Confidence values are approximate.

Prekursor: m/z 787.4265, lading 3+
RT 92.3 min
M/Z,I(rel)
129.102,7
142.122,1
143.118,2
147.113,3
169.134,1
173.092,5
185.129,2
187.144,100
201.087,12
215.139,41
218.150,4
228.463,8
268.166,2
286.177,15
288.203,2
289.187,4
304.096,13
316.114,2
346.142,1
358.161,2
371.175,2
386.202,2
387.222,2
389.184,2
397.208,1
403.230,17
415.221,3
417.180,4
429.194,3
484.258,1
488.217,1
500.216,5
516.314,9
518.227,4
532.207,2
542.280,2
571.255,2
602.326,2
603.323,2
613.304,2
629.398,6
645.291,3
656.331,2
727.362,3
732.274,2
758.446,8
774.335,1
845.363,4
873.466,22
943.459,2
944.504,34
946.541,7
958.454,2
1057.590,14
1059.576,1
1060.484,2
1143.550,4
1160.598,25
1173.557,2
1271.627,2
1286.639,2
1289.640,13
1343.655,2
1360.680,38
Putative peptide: TADWRDVSELLKPLGLYDLR
Confidence in the match: 0.90
PTMs: none
Elemental formula: C107H170N28O32
Calculated mass: 2359.2536 Da
Bond coverage: 7 of 19
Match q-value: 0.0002
Protein match: Methyl-CpG-binding domain protein 4 (MBD4, O95243)
Species: Homo sapiens
Measured neutral mass: 2359.258 Da
Order not shown by the fragments: T1-A2, D3-E9, P13-Y17, L19-R20
Matched peaks:
ion	m/z
y2	288.203
y3	403.230
y8	946.541
b2	173.092
b9	1060.484
b10	1173.557
b11	1286.639
y3-NH3	386.202
y9-NH3	1057.590
Further peaks fit a co-eluting peptide: TIAECLADELINAAK, charge 2, m/z 787.91; its peaks: y1 147.113, b2 215.139, y2 218.150, b3 286.177, y3 289.187, b4 415.221, y5 516.314, b5 518.227, y6 629.398, y7 758.446, y8 873.466, y9 944.504, y11 1160.598, y12 1289.640, y13 1360.680

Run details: Sample origin: Homo sapiens. Sample conditions: strain: HEK-293T; material: nuclear extract; extract: mNeonGreen-Trap immunoprecipitation. Digest: trypsin. Instrument: Orbitrap Exploris 480; fragmentation: HCD.